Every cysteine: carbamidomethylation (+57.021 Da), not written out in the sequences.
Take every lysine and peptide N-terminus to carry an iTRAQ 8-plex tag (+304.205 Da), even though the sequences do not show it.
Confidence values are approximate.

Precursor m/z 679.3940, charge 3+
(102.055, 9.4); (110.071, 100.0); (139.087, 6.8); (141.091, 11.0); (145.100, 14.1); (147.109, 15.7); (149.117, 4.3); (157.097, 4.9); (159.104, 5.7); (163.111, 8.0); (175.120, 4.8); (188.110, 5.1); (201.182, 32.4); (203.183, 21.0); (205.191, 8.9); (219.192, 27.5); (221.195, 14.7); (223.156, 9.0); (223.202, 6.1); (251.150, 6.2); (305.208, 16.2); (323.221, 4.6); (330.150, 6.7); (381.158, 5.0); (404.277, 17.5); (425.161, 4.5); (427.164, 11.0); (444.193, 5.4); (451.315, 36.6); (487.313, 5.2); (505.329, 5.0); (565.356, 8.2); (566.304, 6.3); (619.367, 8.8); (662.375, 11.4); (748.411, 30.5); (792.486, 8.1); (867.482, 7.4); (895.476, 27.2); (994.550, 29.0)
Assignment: VTNEFVHINNLK
Conf.: 99%
Mass error: -3.6 ppm
Share of listed intensity explained: 55%
Backbone bonds with an ion: 9 of 11
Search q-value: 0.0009
Neutral mass: 2035.160 Da
Order not fixed by the main ion series: N9-L11
Peak identities: {"451.315": "y1", "792.486": "y4", "404.277": "b1", "505.329": "b2", "619.367": "b3", "748.411": "b4", "895.476": "b5", "994.550": "b6", "566.304": "b7 2+", "487.313": "b2-H2O", "867.482": "a5", "251.150": "HI internal", "102.055": "immonium E", "110.071": "immonium H", "305.208": "whole tag"}

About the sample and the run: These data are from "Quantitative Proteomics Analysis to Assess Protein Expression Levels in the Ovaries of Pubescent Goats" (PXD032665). Sample: Capra hircus. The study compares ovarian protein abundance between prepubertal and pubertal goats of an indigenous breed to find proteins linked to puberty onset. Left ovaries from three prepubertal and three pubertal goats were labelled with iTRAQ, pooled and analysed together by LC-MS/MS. Conditions of this sample: strain: Anhui white goat; material: ovary; itraq mix: prepubertal and pubertal ovaries. Proteolysis: trypsin. Source instrument: Q Exactive HF.